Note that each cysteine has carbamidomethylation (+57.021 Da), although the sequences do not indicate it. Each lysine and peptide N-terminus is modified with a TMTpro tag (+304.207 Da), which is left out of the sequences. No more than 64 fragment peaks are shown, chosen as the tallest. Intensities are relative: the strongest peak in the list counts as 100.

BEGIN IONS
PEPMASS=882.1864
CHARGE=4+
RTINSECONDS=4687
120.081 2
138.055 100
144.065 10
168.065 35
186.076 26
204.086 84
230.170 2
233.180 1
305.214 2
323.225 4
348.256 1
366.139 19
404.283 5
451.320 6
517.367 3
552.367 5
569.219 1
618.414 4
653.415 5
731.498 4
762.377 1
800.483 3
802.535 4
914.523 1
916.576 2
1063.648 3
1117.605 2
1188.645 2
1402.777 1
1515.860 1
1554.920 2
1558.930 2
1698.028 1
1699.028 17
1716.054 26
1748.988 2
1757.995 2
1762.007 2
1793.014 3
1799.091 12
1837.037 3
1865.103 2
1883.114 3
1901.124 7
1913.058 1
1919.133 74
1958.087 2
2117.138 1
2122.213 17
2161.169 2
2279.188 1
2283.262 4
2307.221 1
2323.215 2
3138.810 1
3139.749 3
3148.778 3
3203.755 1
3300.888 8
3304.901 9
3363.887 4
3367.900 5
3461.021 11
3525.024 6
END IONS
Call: VLTLANFTTK carrying about 1810 Da of N-glycan of unsettled composition
ID confidence: 90%
Other possibilities: none found
Neutral mass: 3524.716 Da
Fragment matches:
120.081	Imm-F
138.055	ox HexNAc fragment
144.065	ox HexNAc fragment
168.065	ox HexNAc-2H2O
186.076	ox HexNAc-H2O
204.086	ox HexNAc
305.214	intact tag
366.139	ox HexHexNAc
404.283	b1+
451.320	y1+
517.367	b2+
552.367	y2+
618.414	b3+
653.415	y3+
731.498	b4+
800.483	y4+
802.535	b5+
914.523	y5+
916.576	b6+
1063.648	b7+
1716.054	Y0+
1919.133	Y1+
2122.213	Y2+

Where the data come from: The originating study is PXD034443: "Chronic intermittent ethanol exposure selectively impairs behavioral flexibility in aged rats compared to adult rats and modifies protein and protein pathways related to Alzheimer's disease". Sample from Rattus norvegicus. Experimental condition: material: hippocampus; time: aged (70 weeks old at start); tmt mix: ethanol gavage and water gavage rats; fraction: 19. The protease used was trypsin. Instrument | Q Exactive HF.